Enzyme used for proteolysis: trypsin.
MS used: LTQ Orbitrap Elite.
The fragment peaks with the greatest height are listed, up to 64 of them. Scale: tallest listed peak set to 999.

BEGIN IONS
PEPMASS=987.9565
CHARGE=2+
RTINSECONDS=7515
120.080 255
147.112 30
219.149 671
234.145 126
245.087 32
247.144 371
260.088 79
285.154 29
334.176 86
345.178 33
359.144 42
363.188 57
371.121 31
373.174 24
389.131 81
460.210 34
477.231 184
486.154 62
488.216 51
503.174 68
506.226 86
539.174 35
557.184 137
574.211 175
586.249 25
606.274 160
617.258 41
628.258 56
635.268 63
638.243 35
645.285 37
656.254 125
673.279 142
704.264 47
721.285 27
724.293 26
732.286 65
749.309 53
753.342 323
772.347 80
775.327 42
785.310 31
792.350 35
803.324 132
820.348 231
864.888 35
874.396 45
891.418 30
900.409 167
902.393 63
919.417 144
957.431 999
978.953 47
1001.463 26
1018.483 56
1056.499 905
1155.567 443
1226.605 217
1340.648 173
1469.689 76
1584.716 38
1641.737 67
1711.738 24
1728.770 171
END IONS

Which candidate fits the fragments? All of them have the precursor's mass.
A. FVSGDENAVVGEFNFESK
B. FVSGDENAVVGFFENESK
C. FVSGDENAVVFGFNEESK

B

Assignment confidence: confident, 99%
Peaks accounted for: y8 at 957.43; y9 at 1056.50; a2 at 219.15; y10 at 1155.57; b2 at 247.14; y6 at 753.34; immonium F at 120.08; b8 at 820.35; y11 at 1226.61; y4 at 477.23; y12 at 1340.65; y16 at 1728.77; y7 at 900.41; y5 at 606.27; b9 at 919.42; b8-NH3 at 803.32; y2 at 234.15; b5 at 506.23; b3 at 334.18; int(SGDE) at 389.13; int(SGD) at 260.09; y13 at 1469.69; y15 at 1641.74; b7-NH3 at 732.29; b6 at 635.27; b9-NH3 at 902.39; y3 at 363.19; b10 at 1018.48; b7 at 749.31; b5-H2O at 488.22; precursor-H2O^2+ at 978.95; b6-H2O at 617.26; y14 at 1584.72; a8 at 792.35; y16^2+ at 864.89; y3-H2O at 345.18; y1 at 147.11; a9 at 891.42; int(NAV) at 285.15; b10-NH3 at 1001.46; y16-NH3 at 1711.74